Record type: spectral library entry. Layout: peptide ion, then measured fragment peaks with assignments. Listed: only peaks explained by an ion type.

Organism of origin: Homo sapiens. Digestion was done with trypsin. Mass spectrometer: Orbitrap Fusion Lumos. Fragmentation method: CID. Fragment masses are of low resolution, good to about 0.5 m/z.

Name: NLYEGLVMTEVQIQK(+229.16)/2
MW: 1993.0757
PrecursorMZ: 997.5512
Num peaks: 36
376.15 28 y1
487.16 9 y2-NH3
504.26 47 y2
617.27 41 y3
673.17 11 b6-NH3
690.20 17 b6
728.28 13 y4-NH3
745.33 73 y4
771.17 10 b7-H2O
772.23 23 b7-NH3
789.25 42 b7
844.42 51 y5
883.77 19 y13++
903.38 19 b8-NH3
920.17 19 b8
956.40 8 y6-NH3
973.46 38 y6
988.32 28 prec-H2O++
1074.50 66 y7
1075.53 8 y7 iso1
1132.39 21 b10-H2O
1150.36 19 b10
1205.52 100 y8
1206.48 22 y8 iso1
1249.45 50 b11
1250.41 12 b11 iso1
1304.60 37 y9
1305.59 8 y9 iso1
1377.46 25 b12
1417.78 9 y10
1473.61 8 b13-NH3
1474.70 18 y11
1490.57 59 b13
1491.50 11 b13 iso1
1618.72 50 b14
1619.72 11 b14 iso1
P(correct): 0.99